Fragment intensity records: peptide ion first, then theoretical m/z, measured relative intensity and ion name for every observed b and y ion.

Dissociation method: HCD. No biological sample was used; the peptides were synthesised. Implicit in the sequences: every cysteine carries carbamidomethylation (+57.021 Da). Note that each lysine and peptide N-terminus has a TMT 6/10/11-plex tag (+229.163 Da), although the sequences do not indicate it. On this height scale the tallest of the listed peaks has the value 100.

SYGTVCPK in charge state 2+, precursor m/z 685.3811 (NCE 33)
317.202,40(b_1) 376.276,21(y_1) 473.328,100(y_2)
480.266,27(b_2) 537.287,17(b_3) 633.359,53(y_3)
638.335,28(b_4) 732.428,20(y_4) 737.403,36(b_5)
833.475,9(y_5) 890.497,25(y_6) 897.434,48(b_6)
1053.560,21(y_7)

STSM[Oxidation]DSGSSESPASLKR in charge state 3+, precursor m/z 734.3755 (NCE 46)
175.119,100(y_1) 266.692,5(y_2^2) 317.202,59(b_1)
366.750,6(y_4^2) 402.269,8(y_5^2) 418.250,39(b_2)
450.795,43(y_6^2) 494.311,38(y_7^2) 505.282,58(b_3)
532.377,8(y_2) 558.832,7(y_8^2) 602.348,12(y_9^2)
645.461,9(y_3) 652.317,10(b_4) 674.375,12(y_11^2)
717.891,15(y_12^2) 732.493,8(y_4) 767.344,11(b_5)
803.530,16(y_5) 900.583,47(y_6) 987.615,30(y_7)
1116.657,11(y_8) 1203.689,10(y_9) 1347.743,8(y_11)
1434.775,9(y_12)

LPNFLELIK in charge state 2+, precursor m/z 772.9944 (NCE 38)
343.254,100(b_1) 376.276,46(y_1) 440.307,2(b_2)
489.360,24(y_2) 554.350,10(b_3) 601.871,23(y_8^2)
602.444,23(y_3) 701.418,8(b_4) 731.486,23(y_4)
814.502,8(b_5) 844.570,15(y_5) 943.545,12(b_6)
991.639,9(y_6) 1056.629,8(b_7) 1105.682,5(y_7)
1169.713,5(b_8) 1202.735,56(y_8)

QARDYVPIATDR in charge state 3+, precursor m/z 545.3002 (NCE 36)
175.119,100(y_1) 290.146,4(y_2) 293.187,10(b_3^2)
336.687,15(y_6^2) 350.701,71(b_4^2) 358.229,5(b_1)
391.194,5(y_3) 429.266,9(b_2) 432.232,24(b_5^2)
462.231,26(y_4) 481.766,46(b_6^2) 530.293,36(b_7^2)
575.315,19(y_5) 586.835,33(b_8^2) 622.353,21(b_9^2)
638.836,6(y_11^2) 672.367,99(y_6) 672.877,6(b_10^2)
700.394,3(b_4) 730.391,51(b_11^2) 771.436,10(y_7)
863.457,9(b_5) 934.499,28(y_8) 962.526,13(b_6)
1049.526,6(y_9)

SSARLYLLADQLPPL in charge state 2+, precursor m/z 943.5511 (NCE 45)
229.155,100(y_2) 317.202,4(b_1) 326.207,34(y_3)
404.234,5(b_2) 475.271,4(b_3) 510.806,5(b_7^2)
567.350,5(y_5) 602.866,4(b_9^2) 631.372,5(b_4)
660.380,26(b_10^2) 724.409,2(b_11^2) 907.520,2(b_6)
1020.604,2(b_7) 1133.688,2(b_8) 1204.725,1(b_9)
1319.752,18(b_10) 1447.811,1(b_11)

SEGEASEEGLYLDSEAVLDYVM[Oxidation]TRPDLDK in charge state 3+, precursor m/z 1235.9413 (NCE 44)
317.202,30(b_1) 376.276,100(y_1) 408.737,7(y_5^2)
446.245,37(b_2) 486.787,29(y_6^2) 491.303,11(y_2)
503.266,18(b_3) 604.387,18(y_3) 632.309,78(b_4)
703.346,47(b_5) 719.414,5(y_4) 790.378,35(b_6)
816.466,44(y_5) 919.421,43(b_7) 972.568,9(y_6)
1048.463,36(b_8) 1073.615,5(y_7) 1105.485,97(b_9)
1218.569,42(b_10) 1381.632,12(b_11) 1609.743,5(b_13)

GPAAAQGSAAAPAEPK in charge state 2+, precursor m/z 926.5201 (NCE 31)
287.192,8(b_1) 376.276,6(y_1) 384.244,1(b_2)
455.282,8(b_3) 473.328,100(y_2) 526.319,16(b_4)
597.356,16(b_5) 602.371,10(y_3) 673.408,2(y_4)
725.414,16(b_6) 770.461,60(y_5) 782.436,7(b_7)
783.428,8(y_15^2) 841.498,16(y_6) 869.468,7(b_8)
940.505,11(b_9) 983.572,6(y_8) 1011.542,19(b_10)
1070.604,3(y_9) 1082.579,39(b_11) 1127.626,9(y_10)
1250.669,4(b_13) 1255.684,4(y_11) 1326.721,4(y_12)
1379.712,19(b_14)

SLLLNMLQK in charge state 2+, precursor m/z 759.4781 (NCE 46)
317.202,100(b_1) 376.276,31(y_1) 430.286,94(b_2)
504.334,19(y_2) 543.370,65(b_3) 617.418,9(y_3)
656.454,26(b_4) 748.459,5(y_4) 770.497,31(b_5)
862.502,4(y_5) 901.538,6(b_6) 975.586,2(y_6)
1014.622,1(b_7)